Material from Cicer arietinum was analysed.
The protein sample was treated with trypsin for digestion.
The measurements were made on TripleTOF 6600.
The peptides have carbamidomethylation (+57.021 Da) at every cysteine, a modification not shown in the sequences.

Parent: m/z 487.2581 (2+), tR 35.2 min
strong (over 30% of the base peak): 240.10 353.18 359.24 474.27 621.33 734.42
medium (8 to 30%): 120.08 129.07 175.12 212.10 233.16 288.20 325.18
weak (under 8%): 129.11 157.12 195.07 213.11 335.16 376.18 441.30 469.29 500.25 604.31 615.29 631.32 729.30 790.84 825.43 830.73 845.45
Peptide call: [Gln->pyro-Glu]-QQLFDALR (99%)
Mods: cyclisation to pyroglutamate on the N-terminus
Molecular formula: C44H68N12O13
Theoretical neutral mass: 972.5029 Da
Matched intensity: 86%
Bond coverage: 6 of 7
Protein match: Aspartate aminotransferase (LOC101506203, A0A1S2Y9Y3)
Protein positions: 381-388
Species: Cicer arietinum
Residues whose order the peaks leave open: Q1-Q2
Fragment annotation: imm F 120.08, y1 175.12, a2 212.10, b2 240.10, y2 288.20, a3 325.18, b3 353.18, y3 359.24, y4 474.27, b4 500.25, y5-NH3 604.31, b5 615.29, y5 621.33, y6 734.42, y7-NH3 845.45